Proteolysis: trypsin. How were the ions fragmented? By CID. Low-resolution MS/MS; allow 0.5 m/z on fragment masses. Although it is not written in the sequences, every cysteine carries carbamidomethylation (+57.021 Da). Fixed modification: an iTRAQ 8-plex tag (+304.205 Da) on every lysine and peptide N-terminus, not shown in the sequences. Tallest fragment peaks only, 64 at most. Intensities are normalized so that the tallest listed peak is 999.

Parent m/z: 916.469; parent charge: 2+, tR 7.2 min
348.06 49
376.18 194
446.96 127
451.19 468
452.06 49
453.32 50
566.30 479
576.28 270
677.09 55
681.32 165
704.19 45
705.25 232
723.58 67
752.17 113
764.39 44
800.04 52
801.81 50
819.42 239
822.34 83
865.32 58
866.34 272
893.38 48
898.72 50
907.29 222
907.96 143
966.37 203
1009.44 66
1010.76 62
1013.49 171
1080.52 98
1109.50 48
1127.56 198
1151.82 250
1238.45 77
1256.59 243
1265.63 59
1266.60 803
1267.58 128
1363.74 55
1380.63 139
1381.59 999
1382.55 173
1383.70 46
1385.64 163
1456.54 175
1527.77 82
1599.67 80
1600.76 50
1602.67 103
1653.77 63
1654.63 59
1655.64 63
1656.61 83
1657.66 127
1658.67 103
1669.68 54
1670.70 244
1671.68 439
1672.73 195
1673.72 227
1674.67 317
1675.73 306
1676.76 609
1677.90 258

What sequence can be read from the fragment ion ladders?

The precursor at m/z 916.469, charge 2+, has a neutral mass of 1830.923 Da.

Reading from the C-terminal end, the y series starts at water plus a proton (19.018):
y1 451.19: +432.17 = K(+304.21)
y2 566.30: +115.11 = D
y3 681.32: +115.02 = D
y4 752.17: +70.85 = A
y5 866.34: +114.17 = N
y6 1013.49: +147.15 = F
y7 1127.56: +114.07 = N
y8 1256.59: +129.03 = E
y9 1385.64: +129.05 = E
y10 1456.54: +70.90 = A
Difference between MH+ and the last y ion: 375.39 = A with the terminal +304.21

b ions, from the N-terminus, starting at a proton (1.007):
b1 376.18: +375.17 = A with the terminal +304.21
b3 576.28: +200.10 = possibly A + E, or L/I + S, or T + V (order not shown)
b4 705.25: +128.97 = E
b5 819.42: +114.17 = N
b6 966.37: +146.95 = F
b7 1080.52: +114.15 = N
b? 1266.60: +186.08 = possibly W, or A + D, or E + G, or S + V (order not shown)
b? 1381.59: +114.99 = D
What is left from the last b ion to MH+ less water: 432.33 = K(+304.21)

The match is AAEENFNADDK (calculated mass 1830.921 Da).

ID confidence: high, 99%
Interpreted peaks: b10 (1381.59) | b9 (1266.60) | y2 (566.30) | y1 (451.19) | y5 (866.34) | b3 (576.28) | y8 (1256.59) | b5 (819.42) | b4 (705.25) | p-H2O^2 (907.29) | b6 (966.37) | y7 (1127.56) | b1 (376.18) | y10 (1456.54) | b10+i (1382.55) | y6 (1013.49) | y3 (681.32) | y9 (1385.64) | b9+i (1267.58) | y4 (752.17) | b7 (1080.52) | b10-H2O (1363.74) | y1+i (452.06) | a1 (348.06) | y7-H2O (1109.50)